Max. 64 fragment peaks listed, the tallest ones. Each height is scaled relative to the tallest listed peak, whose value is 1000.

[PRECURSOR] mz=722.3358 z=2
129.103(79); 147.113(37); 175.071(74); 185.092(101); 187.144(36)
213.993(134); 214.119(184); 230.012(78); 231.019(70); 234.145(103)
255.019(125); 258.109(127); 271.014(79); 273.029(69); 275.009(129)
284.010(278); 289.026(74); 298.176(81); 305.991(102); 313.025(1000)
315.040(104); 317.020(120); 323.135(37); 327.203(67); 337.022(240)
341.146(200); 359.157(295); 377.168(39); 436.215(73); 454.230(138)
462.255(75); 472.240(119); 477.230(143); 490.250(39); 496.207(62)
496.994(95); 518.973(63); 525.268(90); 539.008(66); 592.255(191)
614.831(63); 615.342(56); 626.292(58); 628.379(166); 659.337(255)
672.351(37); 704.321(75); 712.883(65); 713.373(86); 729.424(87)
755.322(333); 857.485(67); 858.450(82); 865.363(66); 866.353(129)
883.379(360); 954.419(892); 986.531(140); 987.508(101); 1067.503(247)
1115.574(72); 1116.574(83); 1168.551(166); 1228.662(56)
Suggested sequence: SSTTLAQYDNESK
Probability: 99%
Other possibilities: nothing close
Modified residues: none | Chemical formula: C59H94N16O26 | Precursor mass error: +3.1 ppm | Stretches of unproven order: N10-E11
Assignments:
y(1)-H2O	129.103
y(1)	147.113
b(2)	175.071
y(2)	234.145
b(3)-H2O	258.109
b(4)-H2O	359.157
b(4)	377.168
a(5)	462.255
b(5)-H2O	472.240
y(4)	477.230
b(5)	490.250
y(5)	592.255
y(11)-H2O^2+	626.292
y(6)	755.322
y(7)-H2O	865.363
y(7)-NH3	866.353
y(7)	883.379
y(8)	954.419
y(9)	1067.503
y(10)	1168.551

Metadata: Organism of origin: Homo sapiens. These are HCD spectra.